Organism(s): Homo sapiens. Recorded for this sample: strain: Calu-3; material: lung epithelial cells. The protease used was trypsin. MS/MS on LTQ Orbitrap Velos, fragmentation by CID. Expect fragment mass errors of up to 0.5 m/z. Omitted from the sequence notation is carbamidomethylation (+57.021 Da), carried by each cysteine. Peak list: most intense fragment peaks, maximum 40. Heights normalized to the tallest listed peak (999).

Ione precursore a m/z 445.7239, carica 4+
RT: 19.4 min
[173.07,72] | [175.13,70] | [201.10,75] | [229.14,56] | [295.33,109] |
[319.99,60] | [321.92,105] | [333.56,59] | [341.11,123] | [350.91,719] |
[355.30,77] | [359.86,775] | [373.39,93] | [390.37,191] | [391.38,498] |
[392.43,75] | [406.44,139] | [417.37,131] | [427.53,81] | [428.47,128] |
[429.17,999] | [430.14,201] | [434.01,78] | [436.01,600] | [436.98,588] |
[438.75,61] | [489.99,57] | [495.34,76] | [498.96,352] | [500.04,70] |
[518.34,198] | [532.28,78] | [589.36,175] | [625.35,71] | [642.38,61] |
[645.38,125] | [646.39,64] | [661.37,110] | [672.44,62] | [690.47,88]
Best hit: TAPFDSRFPNQNQTR as its M+1 isotope
Chance of being right: 80%
Measured neutral mass: 1778.866 Da (M+1 peak)
Assignments: [(429.17, "y7++"), (518.34, "y4+"), (417.37, "b4+"), (532.28, "b5+"), (173.07, "b2+"), (175.13, "y1+")]